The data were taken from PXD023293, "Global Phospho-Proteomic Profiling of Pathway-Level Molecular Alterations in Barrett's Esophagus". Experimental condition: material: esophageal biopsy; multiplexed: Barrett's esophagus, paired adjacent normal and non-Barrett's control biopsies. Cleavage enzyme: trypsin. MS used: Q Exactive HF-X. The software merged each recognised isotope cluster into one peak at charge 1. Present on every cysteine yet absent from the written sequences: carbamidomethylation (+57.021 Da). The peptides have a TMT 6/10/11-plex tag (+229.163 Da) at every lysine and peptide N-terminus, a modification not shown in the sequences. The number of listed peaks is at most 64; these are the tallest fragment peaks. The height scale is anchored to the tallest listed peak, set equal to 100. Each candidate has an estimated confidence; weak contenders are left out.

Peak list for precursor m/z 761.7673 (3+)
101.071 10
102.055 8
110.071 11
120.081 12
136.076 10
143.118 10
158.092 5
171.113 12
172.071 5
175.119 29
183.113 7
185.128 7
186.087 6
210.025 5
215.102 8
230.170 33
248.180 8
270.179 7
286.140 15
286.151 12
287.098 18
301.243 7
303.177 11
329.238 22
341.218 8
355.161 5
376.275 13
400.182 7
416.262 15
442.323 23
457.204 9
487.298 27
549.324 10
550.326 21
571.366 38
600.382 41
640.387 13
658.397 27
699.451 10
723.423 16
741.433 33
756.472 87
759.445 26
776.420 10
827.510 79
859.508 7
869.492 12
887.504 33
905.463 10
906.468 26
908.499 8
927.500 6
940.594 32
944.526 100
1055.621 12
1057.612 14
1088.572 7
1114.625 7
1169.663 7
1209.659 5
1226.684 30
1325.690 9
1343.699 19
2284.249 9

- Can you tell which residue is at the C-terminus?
  Arginine (R)

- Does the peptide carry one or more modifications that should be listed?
  No modification to report.

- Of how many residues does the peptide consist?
  Peptide length = 20 residues.

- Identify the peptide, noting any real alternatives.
  VIESTQGLGNDLAGVLALQR
Estimated confidence: 0.99

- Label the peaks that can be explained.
  944.526: b7, 756.472: y7, 827.510: y8, 600.382: y5, 571.366: b3, 887.504: b6, 230.170: intact tag, 741.433: b5-H2O, 940.594: y9, 1226.684: y12, 175.119: y1, 487.298: y4, 658.397: b4, 759.445: b5, 442.323: b2, 329.238: b1, 1343.699: b11, 287.098: internal-GND, 416.262: y3, 1057.612: b8, 640.387: b4-H2O, 1055.621: y10, 171.113: internal-GL, 869.492: b6-H2O, 286.151: y2-NH3, 303.177: y2, 143.118: internal-GL-CO, 699.451: y6, 101.071: immonium Q, 1325.690: b11-H2O, 341.218: internal-LAGV, 102.055: immonium E, 1114.625: b9, 270.179: internal-GVL, 400.182: internal-LGND, 859.508: a6, 301.243: a1, 185.128: internal-LA, 1169.663: y11, 927.500: b7-NH3, 186.087: internal-QG, 172.071: internal-GN, 158.092: y1-NH3, 1209.659: y12-NH3

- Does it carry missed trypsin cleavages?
  There are none.

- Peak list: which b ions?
  b1, b2, b3, b4, b5, b6, b7, b8, b9 and b11.

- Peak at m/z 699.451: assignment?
  The peak at m/z 699.451 is the ion y6, which here means the last 6 residues (VLALQR), charge 1+.